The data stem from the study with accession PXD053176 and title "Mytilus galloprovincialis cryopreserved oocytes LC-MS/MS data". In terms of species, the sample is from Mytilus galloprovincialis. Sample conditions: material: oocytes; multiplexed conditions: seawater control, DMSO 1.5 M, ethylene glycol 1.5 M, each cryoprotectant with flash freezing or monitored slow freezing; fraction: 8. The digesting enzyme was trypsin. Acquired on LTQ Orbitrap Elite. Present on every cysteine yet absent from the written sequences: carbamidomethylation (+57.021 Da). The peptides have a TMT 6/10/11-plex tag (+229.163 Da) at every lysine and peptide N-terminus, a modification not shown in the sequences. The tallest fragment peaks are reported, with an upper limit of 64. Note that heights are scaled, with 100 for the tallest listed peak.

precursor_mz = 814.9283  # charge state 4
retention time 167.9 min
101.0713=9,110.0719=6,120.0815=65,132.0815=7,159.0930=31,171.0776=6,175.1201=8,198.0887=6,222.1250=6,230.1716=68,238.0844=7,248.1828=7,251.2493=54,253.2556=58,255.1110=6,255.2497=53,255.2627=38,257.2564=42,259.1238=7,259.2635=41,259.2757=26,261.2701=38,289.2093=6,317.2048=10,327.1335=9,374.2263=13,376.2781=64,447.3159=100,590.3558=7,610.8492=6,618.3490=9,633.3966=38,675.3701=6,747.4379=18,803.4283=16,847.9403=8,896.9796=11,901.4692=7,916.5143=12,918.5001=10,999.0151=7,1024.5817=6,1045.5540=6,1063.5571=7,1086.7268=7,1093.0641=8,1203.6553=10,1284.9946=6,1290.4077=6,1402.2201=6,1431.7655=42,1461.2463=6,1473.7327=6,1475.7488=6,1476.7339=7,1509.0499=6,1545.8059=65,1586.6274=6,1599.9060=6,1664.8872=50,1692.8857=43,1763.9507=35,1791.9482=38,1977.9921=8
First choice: SGPFGQIFRPDNFVFGQSGAGNNWAK
How sure: moderate
Competing matches: SGPFGQLFRPDNFVFGQSGAGNNWAK (very low)
I/L variants: identical fragment masses.
Neutral mass: 3255.684 Da
Explained peaks (top candidate):
| m/z | ion |
|---|---|
| 101.0713 | imm Q |
| 120.0815 | imm F |
| 159.0930 | imm W |
| 230.1716 | cleaved tag |
| 289.2093 | a1 |
| 317.2048 | b1 |
| 327.1335 | PDN internal |
| 374.2263 | b2 |
| 376.2781 | y1 |
| 447.3159 | y2 |
| 590.3558 | a4 |
| 618.3490 | b4 |
| 633.3966 | y3 |
| 675.3701 | b5 |
| 747.4379 | y4 |
| 803.4283 | b6 |
| 847.9403 | y14-NH3²⁺ |
| 916.5143 | b7 |
| 918.5001 | y6 |
| 1431.7655 | b11 |
| 1545.8059 | b12 |
| 1664.8872 | a13 |
| 1692.8857 | b13 |
| 1763.9507 | a14 |
| 1791.9482 | b14 |